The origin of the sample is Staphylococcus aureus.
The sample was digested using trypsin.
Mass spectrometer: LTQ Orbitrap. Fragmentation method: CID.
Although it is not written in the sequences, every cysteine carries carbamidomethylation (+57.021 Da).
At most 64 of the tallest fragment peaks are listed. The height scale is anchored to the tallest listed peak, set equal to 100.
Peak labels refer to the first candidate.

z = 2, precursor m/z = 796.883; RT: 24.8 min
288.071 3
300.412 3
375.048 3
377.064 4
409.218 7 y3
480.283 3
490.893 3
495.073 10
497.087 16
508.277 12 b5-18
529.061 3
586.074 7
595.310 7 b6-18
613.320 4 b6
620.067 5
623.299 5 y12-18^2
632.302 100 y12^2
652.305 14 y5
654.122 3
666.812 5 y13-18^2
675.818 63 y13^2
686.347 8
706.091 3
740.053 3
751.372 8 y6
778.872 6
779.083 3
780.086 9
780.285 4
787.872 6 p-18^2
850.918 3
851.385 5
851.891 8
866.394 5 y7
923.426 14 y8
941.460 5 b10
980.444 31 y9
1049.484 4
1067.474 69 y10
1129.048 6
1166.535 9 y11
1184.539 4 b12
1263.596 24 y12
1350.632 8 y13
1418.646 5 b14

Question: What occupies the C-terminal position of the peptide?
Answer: That is arginine (R).

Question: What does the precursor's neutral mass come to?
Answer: Mass (neutral) 1591.751 Da, computed as (m/z − 1.00728) × 2.

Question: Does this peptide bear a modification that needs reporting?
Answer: No, there is none to report.

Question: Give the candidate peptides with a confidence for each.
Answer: EISPVSGGDVNEAYR
Estimated probability: 0.99

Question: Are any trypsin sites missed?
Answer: It has none.

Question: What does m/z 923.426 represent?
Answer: For m/z 923.426, the assignment is y8: the last 8 residues (GDVNEAYR), charge 1+.